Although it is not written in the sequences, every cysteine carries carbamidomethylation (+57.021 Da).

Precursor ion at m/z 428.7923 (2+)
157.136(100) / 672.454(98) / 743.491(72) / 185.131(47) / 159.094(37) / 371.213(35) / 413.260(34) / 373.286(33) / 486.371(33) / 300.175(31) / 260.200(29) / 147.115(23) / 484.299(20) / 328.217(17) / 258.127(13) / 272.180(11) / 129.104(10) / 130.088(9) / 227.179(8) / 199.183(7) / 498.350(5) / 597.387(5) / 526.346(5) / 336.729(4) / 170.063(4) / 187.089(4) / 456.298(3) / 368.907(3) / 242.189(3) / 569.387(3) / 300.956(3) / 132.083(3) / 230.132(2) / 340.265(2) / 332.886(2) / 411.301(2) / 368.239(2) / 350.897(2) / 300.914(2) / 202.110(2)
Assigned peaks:
mz,ion
147.115,y1 +K
260.200,y2 +I
373.286,y3 +L
486.371,y4 +L
672.454,y5 +W
336.729,y5^2
743.491,y6 +A
185.131,b2 +LA
371.213,b3 +W
484.299,b4 +L
597.387,b5 +L
129.104,y1-H2O
130.088,y1-NH3
242.189,y2-H2O
328.217,y5-NH3^2
157.136,a2
569.387,a5
199.183,internal LL-CO
227.179,internal LL
230.132,internal AW-CO
258.127,internal AW
272.180,internal WL-CO
300.175,internal WL
340.265,internal LLI
413.260,internal WLL
526.346,internal WLLI
159.094,imm(W)
Matches:
  LAWLLIK (firm)
Modifications: none
Theoretical neutral mass: 855.5582 Da
Mass error: +13.8 ppm
Backbone bonds with an ion: 6 of 6
Protein match: DNA replication protein DnaD (CKN69_10385, A0A2R8A0C7)
Protein's organism: Carnobacterium divergens
Measured neutral mass: 855.570 Da
Residues whose order the peaks leave open: none

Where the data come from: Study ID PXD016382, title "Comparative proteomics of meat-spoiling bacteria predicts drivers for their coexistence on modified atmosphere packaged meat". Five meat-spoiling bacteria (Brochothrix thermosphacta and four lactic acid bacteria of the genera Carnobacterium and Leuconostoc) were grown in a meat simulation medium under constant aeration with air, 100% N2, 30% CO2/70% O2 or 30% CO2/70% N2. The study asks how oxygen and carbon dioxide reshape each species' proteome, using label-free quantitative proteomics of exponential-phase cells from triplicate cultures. Proteins were cut into peptides with trypsin. For these measurements the instrument was Q Exactive HF-X and fragmentation was done by HCD.